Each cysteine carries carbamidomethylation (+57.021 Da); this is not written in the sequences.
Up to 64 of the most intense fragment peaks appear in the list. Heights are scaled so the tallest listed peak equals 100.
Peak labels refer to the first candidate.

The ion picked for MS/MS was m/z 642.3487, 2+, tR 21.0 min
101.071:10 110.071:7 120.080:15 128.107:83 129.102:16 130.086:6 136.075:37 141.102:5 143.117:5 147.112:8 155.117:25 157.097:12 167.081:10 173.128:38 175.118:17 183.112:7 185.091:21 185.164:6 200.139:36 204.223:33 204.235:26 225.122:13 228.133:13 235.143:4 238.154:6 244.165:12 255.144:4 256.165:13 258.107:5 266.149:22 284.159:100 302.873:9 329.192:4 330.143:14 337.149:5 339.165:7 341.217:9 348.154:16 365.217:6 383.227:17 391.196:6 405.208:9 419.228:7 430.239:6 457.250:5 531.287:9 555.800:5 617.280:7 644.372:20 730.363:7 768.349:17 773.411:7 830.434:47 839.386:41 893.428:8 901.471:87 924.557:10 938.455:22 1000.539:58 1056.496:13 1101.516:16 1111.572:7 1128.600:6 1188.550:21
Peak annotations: 175.118 = y1 | 329.192 = y3 | 430.239 = y4 | 531.287 = y5 | 644.372 = y6 | 773.411 = y7 | 830.434 = y8 | 901.471 = y9 | 1000.539 = y10 | 1128.600 = y11 | 284.159 = b2 | 383.227 = b3 | 255.144 = y2-17 | 1111.572 = y11-17 | 555.800 = y11-18(2+) | 266.149 = b2-18 | 365.217 = b3-18 | 128.107 = a1 | 256.165 = a2 | 200.139 = int. QV-28 | 228.133 = int. QV | 258.107 = int. AGE | 101.071 = immonium Q
Suggested sequence: [Acetyl]-LQVAGEITTGPR (favoured)
Observed mass: 1282.683 Da

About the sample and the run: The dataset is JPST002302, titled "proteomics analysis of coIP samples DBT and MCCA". The sample under study is from Mus musculus. Conditions of this sample: genotype: wild type; treatment: anti-DBT antibody pull-down. The protease used was trypsin. Instrument used: Q Exactive. Fragmentation used: HCD.